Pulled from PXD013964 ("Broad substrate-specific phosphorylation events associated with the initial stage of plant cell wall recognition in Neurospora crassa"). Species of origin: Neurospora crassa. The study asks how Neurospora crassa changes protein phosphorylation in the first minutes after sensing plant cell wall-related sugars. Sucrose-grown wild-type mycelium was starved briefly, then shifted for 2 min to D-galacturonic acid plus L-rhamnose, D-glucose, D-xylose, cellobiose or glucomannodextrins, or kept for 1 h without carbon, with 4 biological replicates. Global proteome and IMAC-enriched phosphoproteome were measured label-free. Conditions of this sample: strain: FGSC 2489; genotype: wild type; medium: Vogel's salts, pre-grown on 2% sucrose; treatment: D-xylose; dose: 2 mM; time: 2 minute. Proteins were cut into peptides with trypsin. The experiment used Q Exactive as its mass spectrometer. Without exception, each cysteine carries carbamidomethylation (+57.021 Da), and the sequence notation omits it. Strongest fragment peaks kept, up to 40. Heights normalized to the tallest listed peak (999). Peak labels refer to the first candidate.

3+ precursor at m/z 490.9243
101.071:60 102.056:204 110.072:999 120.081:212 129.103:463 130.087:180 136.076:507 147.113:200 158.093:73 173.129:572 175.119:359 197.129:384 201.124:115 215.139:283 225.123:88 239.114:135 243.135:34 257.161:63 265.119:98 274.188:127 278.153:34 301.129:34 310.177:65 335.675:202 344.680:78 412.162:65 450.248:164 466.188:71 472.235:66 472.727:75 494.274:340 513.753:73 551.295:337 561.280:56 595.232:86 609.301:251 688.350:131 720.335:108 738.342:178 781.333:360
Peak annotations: 147.113 [y1], 310.177 [y2], 239.114 [b2], 129.103 [y1-H2O], 130.087 [y1-NH3], 472.235 [b8-H2O 2+], 102.056 [Imm-E], 110.072 [Imm-H], 136.076 [Imm-Y]
Shortlist:
- HTILEHETTVYK (prob. 70%)
- THRTTSRHSPYK (prob. 15%)
Precursor neutral mass: 1469.751 Da